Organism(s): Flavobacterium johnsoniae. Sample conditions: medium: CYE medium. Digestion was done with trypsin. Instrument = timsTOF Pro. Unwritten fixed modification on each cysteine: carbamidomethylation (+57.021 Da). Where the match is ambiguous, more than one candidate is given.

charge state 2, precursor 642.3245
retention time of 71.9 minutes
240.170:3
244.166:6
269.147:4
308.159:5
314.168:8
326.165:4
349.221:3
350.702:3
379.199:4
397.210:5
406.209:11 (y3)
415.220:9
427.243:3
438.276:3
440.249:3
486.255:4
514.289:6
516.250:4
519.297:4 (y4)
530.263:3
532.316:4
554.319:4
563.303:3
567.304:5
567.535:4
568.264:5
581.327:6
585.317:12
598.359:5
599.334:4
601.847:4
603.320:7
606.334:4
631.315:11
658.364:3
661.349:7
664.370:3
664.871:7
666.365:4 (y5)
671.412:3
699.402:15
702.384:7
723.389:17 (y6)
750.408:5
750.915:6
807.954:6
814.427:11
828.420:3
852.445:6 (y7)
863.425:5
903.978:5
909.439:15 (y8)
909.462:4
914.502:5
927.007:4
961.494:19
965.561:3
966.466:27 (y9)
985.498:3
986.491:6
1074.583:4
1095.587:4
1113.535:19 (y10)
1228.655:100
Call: GLFGGEGFIMQK (99%)
Mods: none
Formula: C59H90N14O16S
Monoisotopic mass: 1282.6380 Da
Error: -2.8 ppm
Matched intensity: 21%
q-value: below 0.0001
Organism: Flavobacterium johnsoniae
Observed mass: 1282.634 Da
Order taken from the database: G1-L2, M10-K12
Probably co-isolated: IAELTAVPGIFDTPEKPK (3+, m/z 642.69): y2 at 244.17 | b3 at 314.17 | y5 at 598.36 | y6 at 699.40 | y7 at 814.43 | y8 at 961.49 | b10 at 965.56 | y9 at 1074.58 | y11 at 1228.66